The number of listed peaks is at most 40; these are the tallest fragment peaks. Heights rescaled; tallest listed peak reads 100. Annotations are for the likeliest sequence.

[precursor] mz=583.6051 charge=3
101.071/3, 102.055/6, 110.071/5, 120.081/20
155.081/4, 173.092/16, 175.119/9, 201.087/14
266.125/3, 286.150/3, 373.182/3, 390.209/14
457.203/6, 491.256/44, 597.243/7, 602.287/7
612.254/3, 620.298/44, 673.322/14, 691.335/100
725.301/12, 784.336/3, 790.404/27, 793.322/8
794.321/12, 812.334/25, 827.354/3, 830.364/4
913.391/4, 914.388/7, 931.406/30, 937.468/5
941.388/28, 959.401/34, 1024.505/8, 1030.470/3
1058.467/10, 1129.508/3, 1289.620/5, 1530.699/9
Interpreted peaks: 175.119 is y1; 390.209 is y3; 491.256 is y4; 620.298 is y5; 691.335 is y6; 790.404 is y7; 937.468 is y8; 1024.505 is y9; 1289.620 is y11; 201.087 is b2; 597.243 is b5; 725.301 is b6; 812.334 is b7; 959.401 is b8; 1058.467 is b9; 1129.508 is b10; 286.150 is y2-NH3; 373.182 is y3-NH3; 602.287 is y5-H2O; 673.322 is y6-H2O; 1530.699 is y13-H2O; 794.321 is b7-H2O; 941.388 is b8-H2O; 173.092 is a2; 784.336 is a7; 931.406 is a8; 1030.470 is a9; 266.125 is int. HQ; 101.071 is imm(Q); 102.055 is imm(E); 110.071 is imm(H); 120.081 is imm(F)
Proposed peptides:
- AEQMHQSFVAETSQR: confident, 99%
Modifications: none | Calculated mass: 1747.7948 Da | Precursor error: -0.7 ppm | Precursor neutral mass: 1747.793 Da

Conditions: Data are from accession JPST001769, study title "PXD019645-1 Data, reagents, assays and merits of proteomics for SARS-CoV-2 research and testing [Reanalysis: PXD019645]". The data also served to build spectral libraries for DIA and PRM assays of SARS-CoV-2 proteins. Protein digestion was performed with trypsin. The peptides were measured on Orbitrap Fusion Lumos.